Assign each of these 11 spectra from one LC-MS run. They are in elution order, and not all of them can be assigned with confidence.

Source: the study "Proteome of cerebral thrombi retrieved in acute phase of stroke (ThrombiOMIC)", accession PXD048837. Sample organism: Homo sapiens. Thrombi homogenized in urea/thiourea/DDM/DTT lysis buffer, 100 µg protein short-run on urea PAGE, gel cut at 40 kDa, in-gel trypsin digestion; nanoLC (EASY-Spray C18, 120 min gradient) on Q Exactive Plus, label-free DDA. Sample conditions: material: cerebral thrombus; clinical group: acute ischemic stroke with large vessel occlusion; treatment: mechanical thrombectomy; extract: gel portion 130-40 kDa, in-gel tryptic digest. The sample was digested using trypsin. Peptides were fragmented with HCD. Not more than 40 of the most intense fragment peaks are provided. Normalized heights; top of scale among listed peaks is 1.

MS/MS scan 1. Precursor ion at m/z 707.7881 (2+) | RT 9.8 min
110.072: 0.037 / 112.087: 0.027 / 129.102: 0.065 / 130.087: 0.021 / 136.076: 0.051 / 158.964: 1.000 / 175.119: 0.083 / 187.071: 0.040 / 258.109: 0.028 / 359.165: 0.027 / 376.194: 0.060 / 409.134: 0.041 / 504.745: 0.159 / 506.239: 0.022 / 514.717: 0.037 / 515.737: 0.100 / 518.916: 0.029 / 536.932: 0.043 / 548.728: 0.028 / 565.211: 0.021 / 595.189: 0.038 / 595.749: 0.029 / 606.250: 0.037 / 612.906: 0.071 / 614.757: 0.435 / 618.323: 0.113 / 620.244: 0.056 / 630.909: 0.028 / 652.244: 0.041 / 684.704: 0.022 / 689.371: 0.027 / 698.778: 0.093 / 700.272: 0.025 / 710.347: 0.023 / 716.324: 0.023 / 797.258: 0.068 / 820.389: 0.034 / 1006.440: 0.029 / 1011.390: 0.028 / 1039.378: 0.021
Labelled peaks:
175.119  y1 +R
376.194  y3 +NS
618.323  y5 +LE
820.389  y7 +SD
1006.440  y9 +GE
614.757  y11 2+ +AE(na)
187.071  b2 +AD
258.109  b3 +A
409.134  b4 +E(na)
595.189  b6 +GE
797.258  b8 +SD
1039.378  b10 +LE
359.165  y3-NH3
716.324  y6-NH3
606.250  y11-NH3 2+
1011.390  a10
698.778  precursor-H2O 2+
112.087  imm. R-NH3
Putative peptide: ADAEGESDLENSR and a sodium ion in place of a proton (+21.982 Da), position not fixed by the fragments
Estimated probability: 0.90
Precursor neutral mass: 1413.562 Da

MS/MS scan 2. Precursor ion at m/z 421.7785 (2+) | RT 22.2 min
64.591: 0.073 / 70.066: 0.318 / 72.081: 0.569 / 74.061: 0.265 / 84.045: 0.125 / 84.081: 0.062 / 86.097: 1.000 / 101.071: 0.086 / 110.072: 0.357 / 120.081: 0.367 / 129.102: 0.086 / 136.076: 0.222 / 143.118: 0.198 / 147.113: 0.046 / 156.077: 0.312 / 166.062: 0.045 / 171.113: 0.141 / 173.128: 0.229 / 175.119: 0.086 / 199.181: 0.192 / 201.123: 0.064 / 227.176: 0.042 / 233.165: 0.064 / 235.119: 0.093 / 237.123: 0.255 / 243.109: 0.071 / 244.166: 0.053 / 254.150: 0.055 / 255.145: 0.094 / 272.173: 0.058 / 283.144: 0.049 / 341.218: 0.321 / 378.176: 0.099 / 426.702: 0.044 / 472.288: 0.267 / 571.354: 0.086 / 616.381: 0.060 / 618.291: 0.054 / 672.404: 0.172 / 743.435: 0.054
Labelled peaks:
147.113  y1 +K
244.166  y2 +P
341.218  y3 +P
616.381  y5 +FK
227.176  b2 +LL
129.102  y1-H2O
199.181  a2
70.066  imm. P
84.081  imm. K-NH3
86.097  imm. L/I
120.081  imm. F
Putative peptide: LLFKPPK
Estimated probability: 0.30
Precursor neutral mass: 841.542 Da

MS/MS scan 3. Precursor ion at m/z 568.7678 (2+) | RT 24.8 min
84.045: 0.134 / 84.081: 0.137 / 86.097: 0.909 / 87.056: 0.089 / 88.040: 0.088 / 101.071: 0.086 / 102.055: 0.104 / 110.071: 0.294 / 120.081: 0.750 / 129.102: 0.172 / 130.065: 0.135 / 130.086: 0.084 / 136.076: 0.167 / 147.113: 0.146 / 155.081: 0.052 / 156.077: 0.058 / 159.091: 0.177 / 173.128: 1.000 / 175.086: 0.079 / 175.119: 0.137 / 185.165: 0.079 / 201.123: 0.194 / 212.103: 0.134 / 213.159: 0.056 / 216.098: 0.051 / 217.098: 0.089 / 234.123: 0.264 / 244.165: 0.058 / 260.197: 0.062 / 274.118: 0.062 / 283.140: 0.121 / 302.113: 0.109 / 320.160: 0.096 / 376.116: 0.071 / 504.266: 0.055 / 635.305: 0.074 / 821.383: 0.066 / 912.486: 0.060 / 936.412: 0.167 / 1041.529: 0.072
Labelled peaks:
147.113  y1 +K
260.197  y2 +I
504.266  y4 +DE
635.305  y5 +M
821.383  y6 +W
936.412  y7 +D
201.123  b2 +SI
129.102  y1-H2O
130.086  y1-NH3
173.128  a2
274.118  int DW-CO
302.113  int DW
376.116  int MDE
84.045  imm. E-H2O
84.081  imm. K-NH3
86.097  imm. L/I
88.040  imm. D
102.055  imm. E
159.091  imm. W
Putative peptide: SIDWMDEIK
Estimated probability: 0.99
Precursor neutral mass: 1135.521 Da; Order not shown by the fragments: S1-I2, D6-E7

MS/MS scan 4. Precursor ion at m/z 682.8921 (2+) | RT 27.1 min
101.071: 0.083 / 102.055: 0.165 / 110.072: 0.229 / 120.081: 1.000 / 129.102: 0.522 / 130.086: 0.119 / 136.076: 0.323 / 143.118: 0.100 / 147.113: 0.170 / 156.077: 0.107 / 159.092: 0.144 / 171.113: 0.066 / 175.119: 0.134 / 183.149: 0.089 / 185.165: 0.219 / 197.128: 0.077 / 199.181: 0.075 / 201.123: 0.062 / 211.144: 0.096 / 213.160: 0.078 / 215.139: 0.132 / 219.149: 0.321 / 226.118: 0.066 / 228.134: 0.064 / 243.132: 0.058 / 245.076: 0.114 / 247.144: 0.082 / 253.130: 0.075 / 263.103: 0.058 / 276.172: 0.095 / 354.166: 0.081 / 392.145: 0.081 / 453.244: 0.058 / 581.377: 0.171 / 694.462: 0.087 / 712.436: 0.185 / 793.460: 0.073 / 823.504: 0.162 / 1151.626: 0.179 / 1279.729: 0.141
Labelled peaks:
175.119  y1 +R
581.377  y5
694.462  y6 +L
823.504  y7 +E
243.132  b2 +EL
354.166  b3-H2O
102.055  a1
215.139  a2
Putative peptide: ELEAVELPVPIR
Estimated probability: 0.90
Precursor neutral mass: 1363.770 Da; Order not shown by the fragments: E1-L2, E3-V5, P8-I11

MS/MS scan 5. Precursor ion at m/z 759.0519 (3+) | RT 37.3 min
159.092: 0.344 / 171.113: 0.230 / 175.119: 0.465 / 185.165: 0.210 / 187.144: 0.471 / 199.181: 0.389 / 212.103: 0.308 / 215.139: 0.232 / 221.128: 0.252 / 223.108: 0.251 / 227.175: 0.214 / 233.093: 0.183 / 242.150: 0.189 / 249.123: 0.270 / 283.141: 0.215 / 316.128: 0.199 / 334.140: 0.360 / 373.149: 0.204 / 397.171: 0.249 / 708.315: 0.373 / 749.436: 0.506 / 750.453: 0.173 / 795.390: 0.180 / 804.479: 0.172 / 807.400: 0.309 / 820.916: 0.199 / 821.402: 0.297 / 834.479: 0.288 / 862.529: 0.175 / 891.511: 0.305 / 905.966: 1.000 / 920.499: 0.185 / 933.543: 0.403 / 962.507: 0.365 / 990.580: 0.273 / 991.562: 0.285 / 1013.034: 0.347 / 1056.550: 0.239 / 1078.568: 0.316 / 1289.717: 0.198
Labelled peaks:
175.119  y1 +R
749.436  y6
862.529  y7 +L
990.580  y8 +Q
820.916  y13 2+
905.966  y15 2+ +GL
1013.034  y17 2+ +TI
1056.550  y18 2+ +S
962.507  b9
233.093  b2-H2O
334.140  b3-H2O
223.108  a2
242.150  int GLA
159.092  imm. W
Putative peptide: YSTIGLAQQWDQLYQLGLR + a sodium ion in place of a proton (+21.982 Da) (site open)
Estimated probability: 0.90
Precursor neutral mass: 2274.134 Da

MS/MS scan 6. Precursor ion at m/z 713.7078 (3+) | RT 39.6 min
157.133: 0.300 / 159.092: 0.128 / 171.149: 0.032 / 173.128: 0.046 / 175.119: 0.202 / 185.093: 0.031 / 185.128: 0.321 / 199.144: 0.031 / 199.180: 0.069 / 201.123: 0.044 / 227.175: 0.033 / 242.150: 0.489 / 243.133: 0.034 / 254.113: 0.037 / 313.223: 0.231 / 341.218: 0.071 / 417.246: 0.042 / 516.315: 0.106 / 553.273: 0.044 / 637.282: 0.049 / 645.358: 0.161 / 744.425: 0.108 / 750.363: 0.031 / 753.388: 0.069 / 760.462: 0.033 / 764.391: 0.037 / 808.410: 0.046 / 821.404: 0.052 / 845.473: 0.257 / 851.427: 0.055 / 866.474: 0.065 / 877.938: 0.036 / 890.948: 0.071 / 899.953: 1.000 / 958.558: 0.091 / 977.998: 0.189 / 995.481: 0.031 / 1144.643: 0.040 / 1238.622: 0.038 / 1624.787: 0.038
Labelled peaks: nothing assigned
Putative peptide: unidentified
Precursor neutral mass: 2138.102 Da

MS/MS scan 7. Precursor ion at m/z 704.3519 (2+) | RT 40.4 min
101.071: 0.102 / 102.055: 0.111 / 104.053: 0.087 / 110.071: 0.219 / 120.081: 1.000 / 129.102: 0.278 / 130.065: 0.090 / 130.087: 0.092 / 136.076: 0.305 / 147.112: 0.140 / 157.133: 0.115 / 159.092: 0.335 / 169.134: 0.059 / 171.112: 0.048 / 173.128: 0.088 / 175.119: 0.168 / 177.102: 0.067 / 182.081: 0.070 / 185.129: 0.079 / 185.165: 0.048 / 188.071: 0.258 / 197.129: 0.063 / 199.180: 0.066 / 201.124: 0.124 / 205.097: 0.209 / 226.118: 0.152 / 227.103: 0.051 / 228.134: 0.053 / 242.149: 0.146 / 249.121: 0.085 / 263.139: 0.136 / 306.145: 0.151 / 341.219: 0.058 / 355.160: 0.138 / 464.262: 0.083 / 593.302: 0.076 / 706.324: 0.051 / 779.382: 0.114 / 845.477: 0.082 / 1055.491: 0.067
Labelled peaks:
175.119  y1 +R
464.262  y4 +AFA
593.302  y5 +E
779.382  y6 +W
1055.491  y8 +FE
197.129  b2 +PV
169.134  a2
102.055  imm. E
120.081  imm. F
159.092  imm. W
Putative peptide: PVGVFEWEAFAR
Estimated probability: 0.80
Precursor neutral mass: 1406.689 Da

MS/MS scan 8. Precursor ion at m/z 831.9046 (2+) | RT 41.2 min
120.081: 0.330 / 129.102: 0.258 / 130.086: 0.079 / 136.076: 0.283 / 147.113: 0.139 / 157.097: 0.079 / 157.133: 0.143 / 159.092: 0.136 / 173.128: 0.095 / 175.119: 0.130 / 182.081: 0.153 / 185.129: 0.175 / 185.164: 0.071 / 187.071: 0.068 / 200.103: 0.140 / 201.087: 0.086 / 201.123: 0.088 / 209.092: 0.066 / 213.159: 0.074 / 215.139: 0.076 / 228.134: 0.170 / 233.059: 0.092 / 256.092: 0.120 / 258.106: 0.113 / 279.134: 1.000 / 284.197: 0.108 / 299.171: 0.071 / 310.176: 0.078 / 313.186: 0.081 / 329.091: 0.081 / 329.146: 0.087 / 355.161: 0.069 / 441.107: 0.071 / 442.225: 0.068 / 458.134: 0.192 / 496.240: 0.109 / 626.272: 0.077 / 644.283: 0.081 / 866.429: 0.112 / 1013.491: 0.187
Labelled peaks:
182.081  y1 +Y
279.134  y2 +P
187.071  b2 +DA
644.283  b7
256.092  b3-H2O
355.161  b4-H2O
626.272  b7-H2O
313.186  int IAQ
329.146  int AQE
136.076  imm. Y
159.092  imm. W
Putative peptide: DASVAEAWLIAQEPY
Estimated probability: 0.85
Precursor neutral mass: 1661.795 Da; Order not shown by the fragments: D1-A2, S3-A7, W8-E13

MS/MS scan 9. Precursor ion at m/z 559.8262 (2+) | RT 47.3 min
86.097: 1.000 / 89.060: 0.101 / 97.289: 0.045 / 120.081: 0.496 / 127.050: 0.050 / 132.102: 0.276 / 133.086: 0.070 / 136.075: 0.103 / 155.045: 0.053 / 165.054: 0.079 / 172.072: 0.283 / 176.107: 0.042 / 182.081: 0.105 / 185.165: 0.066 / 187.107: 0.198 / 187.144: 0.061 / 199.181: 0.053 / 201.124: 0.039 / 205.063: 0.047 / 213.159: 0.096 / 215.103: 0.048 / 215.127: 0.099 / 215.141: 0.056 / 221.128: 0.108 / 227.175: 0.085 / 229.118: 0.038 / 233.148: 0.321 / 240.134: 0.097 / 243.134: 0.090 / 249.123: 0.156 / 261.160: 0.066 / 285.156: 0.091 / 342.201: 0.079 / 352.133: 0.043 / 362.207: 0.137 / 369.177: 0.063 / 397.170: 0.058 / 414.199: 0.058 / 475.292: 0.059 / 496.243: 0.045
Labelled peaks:
132.102  y1 +I
233.148  y2 +T
172.072  b2 +GN
285.156  b3 +L
414.199  b4 +E
215.141  y2-H2O
362.207  y3-H2O
475.292  y4-H2O
155.045  b2-NH3
397.170  b4-NH3
496.243  b5-NH3
185.165  int VL-CO
199.181  int LL-CO
201.124  int EV-CO
213.159  int VL
221.128  int FT-CO
227.175  int LL
229.118  int EV
243.134  int LE
249.123  int FT
261.160  int LF
342.201  int LEV
86.097  imm. L/I
120.081  imm. F
Putative peptide: GNLEVLLFTI
Estimated probability: 0.99
Precursor neutral mass: 1117.638 Da; Order not shown by the fragments: G1-N2, V5-F8

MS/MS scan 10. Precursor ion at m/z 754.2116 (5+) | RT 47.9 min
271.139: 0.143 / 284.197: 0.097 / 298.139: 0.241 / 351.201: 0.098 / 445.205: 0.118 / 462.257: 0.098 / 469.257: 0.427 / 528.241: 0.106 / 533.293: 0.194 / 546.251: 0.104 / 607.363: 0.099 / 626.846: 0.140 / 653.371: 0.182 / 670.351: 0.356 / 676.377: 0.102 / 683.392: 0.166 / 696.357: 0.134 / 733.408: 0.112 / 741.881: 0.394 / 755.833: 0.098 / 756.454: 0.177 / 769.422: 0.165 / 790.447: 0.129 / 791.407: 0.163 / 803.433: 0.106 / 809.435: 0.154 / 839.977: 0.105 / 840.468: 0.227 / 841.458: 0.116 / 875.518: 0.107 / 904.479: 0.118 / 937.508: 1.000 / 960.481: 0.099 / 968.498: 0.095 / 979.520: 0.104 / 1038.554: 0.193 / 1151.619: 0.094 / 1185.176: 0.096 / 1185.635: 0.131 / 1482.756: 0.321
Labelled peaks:
462.257  y4
533.293  y5 +A
670.351  y6 +H
769.422  y7 +V
840.468  y8 +A
937.508  y9 +P
469.257  y9 2+
1038.554  y10 +T
1185.635  y11 +F
1482.756  y14 +PAE
741.881  y14 2+
790.447  b14 2+
839.977  b15 2+ +V
298.139  int PAE
445.205  int PAEF
Putative peptide: VDPVNFKLLSHCLLVTLAAHLPAEFTPAVHASLDK
Estimated probability: 0.90
Precursor neutral mass: 3766.022 Da; Order not shown by the fragments: V1-L14, T16-L21, P22-E24, S32-K35

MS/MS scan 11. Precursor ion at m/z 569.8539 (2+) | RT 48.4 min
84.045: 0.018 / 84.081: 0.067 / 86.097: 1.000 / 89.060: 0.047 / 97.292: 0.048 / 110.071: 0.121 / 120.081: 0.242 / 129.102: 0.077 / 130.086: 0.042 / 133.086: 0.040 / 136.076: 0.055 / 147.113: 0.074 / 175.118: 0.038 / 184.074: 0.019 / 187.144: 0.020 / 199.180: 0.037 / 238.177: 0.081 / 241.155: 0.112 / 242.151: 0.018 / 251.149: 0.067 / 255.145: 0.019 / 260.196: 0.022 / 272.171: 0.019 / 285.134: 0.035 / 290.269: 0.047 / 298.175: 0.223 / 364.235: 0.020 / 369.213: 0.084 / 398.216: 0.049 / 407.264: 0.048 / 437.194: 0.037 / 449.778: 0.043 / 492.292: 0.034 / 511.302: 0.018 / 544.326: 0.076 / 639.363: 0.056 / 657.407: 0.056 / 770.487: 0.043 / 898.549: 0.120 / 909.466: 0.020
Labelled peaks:
147.113  y1 +K
260.196  y2 +L
407.264  y3 +F
544.326  y4 +H
657.407  y5 +L
770.487  y6 +L
898.549  y8 +GA
449.778  y8 2+
241.155  b2 +(fo)-VL
298.175  b3 +G
369.213  b4 +A
129.102  y1-H2O
130.086  y1-NH3
242.151  int LGA
251.149  int LH
285.134  int HF
364.235  int LLH
398.216  int LHF
511.302  int LLHF
84.081  imm. K-NH3
86.097  imm. L/I
110.071  imm. H
120.081  imm. F
Putative peptide: (fo)-VLGALLHFLK
Estimated probability: 0.85
Precursor neutral mass: 1137.693 Da; Order not shown by the fragments: V1-L2